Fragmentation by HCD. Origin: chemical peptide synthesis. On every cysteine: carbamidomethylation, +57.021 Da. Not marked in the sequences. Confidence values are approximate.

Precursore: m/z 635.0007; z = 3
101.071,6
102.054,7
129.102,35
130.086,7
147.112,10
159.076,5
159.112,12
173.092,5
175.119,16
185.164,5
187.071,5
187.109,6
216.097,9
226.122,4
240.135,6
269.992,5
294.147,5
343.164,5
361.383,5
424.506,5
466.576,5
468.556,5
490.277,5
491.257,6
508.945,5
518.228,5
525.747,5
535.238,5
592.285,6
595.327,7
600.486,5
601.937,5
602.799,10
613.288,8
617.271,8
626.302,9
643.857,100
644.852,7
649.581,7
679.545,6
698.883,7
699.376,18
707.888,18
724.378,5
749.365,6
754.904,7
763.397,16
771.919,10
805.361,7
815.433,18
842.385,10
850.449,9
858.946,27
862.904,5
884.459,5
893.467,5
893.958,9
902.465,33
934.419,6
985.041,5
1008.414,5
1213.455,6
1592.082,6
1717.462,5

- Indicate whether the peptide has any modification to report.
  No modifications to list.

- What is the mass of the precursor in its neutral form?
  Result 1901.980 Da; calc: (m/z − 1.00728) × 3.

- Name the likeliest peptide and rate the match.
  VSSSQQPPLHSLSSHRR [confident]

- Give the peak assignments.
  y1 = 175.12 | y10(2+) = 595.33 | y11(2+) = 643.86 | y12(2+) = 707.89 | y13(2+) = 771.92 | y14(2+) = 815.43 | y15(2+) = 858.95 | y16(2+) = 902.47 | b2 = 187.11 | y12-H2O(2+) = 698.88 | y12-NH3(2+) = 699.38 | y13-NH3(2+) = 763.40 | y15-NH3(2+) = 850.45 | y16-H2O(2+) = 893.47 | y16-NH3(2+) = 893.96 | b4-H2O = 343.16 | a2 = 159.11 | int(SQ) = 216.10 | immonium Q = 101.07

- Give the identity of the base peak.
  m/z 643.857, ion y11(2+), the last 11 residues (PPLHSLSSHRR), charge 2+.

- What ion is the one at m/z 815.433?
  The peak at m/z 815.433 is assigned to y14(2+), which represents the last 14 residues (SQQPPLHSLSSHRR), charge 2+.

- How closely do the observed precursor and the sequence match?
  We calculate m/z 635.0013, so the error is -0.9 ppm.

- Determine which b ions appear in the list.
  b2.